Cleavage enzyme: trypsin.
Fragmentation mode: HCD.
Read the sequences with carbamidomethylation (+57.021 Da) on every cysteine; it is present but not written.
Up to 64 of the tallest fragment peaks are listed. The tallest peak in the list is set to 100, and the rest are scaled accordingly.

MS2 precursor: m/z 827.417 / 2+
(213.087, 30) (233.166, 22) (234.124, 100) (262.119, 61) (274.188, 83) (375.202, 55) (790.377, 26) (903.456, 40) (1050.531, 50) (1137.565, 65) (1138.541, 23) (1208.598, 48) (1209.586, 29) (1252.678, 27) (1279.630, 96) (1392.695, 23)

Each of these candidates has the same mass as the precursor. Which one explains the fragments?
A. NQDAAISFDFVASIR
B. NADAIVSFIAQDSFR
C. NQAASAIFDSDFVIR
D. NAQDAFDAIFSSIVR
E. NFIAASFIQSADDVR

Answer: E
Matched b and y fragment ions: 0 for A, 0 for B, 0 for C, 1 for D and 10 for E.

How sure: 99%
Interpreted peaks:
274.188  y2
790.377  y7
903.456  y8
1050.531  y9
1137.565  y10
1208.598  y11
1279.630  y12
1392.695  y13
262.119  b2
375.202  b3
234.124  a2